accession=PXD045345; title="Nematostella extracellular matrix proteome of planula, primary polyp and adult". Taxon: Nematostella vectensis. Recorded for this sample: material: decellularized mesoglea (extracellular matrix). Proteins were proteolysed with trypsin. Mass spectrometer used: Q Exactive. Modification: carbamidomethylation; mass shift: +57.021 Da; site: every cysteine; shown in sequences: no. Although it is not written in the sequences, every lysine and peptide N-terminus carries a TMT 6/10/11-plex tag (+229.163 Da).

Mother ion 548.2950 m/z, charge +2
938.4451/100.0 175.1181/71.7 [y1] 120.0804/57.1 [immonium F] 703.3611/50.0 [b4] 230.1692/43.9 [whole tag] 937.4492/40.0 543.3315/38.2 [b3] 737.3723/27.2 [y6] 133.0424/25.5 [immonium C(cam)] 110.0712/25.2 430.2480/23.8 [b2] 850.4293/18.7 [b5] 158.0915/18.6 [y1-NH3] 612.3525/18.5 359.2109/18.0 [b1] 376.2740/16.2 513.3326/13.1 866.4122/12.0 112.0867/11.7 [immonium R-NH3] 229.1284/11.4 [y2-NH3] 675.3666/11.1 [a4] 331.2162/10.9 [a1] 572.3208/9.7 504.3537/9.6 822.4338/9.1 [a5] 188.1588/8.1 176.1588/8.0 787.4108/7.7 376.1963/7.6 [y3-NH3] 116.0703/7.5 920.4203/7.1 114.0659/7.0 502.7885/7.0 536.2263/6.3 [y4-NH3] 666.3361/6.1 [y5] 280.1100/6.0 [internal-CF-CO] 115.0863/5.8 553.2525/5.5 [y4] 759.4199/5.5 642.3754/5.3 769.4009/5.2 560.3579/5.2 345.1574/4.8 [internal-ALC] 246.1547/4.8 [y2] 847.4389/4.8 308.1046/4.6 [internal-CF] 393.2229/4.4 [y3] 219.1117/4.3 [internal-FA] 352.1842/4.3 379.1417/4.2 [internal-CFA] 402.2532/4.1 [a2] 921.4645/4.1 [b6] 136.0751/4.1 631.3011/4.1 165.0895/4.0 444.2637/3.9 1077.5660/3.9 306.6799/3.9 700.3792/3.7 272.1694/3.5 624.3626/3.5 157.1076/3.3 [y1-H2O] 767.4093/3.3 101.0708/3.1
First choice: EALCFAR (0.99)
Error: +0.8 ppm
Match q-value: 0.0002
Measured neutral mass: 1094.575 Da